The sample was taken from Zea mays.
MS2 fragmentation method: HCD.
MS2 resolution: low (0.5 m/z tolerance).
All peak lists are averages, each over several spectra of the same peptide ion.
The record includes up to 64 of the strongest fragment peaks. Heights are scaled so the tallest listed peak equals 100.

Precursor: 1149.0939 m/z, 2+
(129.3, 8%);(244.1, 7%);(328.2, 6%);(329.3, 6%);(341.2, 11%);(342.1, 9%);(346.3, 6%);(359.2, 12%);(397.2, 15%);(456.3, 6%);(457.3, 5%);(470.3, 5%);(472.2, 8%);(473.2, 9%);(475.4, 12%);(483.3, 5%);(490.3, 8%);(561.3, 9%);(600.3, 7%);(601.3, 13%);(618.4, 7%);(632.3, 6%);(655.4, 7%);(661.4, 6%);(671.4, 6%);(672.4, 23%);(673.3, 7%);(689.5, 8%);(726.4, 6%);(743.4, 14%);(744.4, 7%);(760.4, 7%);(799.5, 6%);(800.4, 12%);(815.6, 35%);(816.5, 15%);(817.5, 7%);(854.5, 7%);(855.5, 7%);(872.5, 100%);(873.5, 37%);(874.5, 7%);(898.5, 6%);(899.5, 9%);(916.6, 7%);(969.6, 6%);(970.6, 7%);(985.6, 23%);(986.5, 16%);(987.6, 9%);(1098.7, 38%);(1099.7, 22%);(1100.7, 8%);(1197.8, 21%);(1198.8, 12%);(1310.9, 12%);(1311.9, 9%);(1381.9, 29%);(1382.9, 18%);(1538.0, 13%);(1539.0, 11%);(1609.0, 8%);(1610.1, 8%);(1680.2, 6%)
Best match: QDDMQAAGVALVLIGPGSVEQAK (confident, 99%)
Mods: none
Monoisotopic mass: 2296.1733 Da
Cleavages seen: 16 of 22
Order not shown by the fragments: Q1-D2, P16-V19, Q21-K23
Annotated peaks: y9 872.5; y11 1098.7; y9 13C 873.5; y8 815.6; y14 1381.9; b6-NH3 672.4; y10 985.6; y11 13C 1099.7; y12 1197.8; y14 13C 1382.9; y10 13C 986.5; y8 13C 816.5; b7-NH3 743.4; b5-NH3 601.3; y16 1538.0; b8-NH3 800.4; y13 1310.9; b3 359.2; y12 13C 1198.8; y4 475.4; y16 13C 1539.0; b3-H2O 341.2; y13 13C 1311.9; b4-NH3 473.2; b9-NH3 899.5; b4-H2O 472.2; y1-H2O 129.3; y17 13C 1610.1; y17 1609.0; b6 689.5; b4 490.3; b5 618.4; y9-NH3 855.5; b6-NH3 13C 673.3; b9 916.6; y9-H2O 854.5; b7 760.4; b8 817.5; b7-NH3 13C 744.4; b2 244.1; b5-H2O 600.3; y3-H2O 328.2; b6-H2O 671.4; b8-H2O 799.5; b9-H2O 898.5; y18 1680.2; b10-H2O 969.6; y3 346.3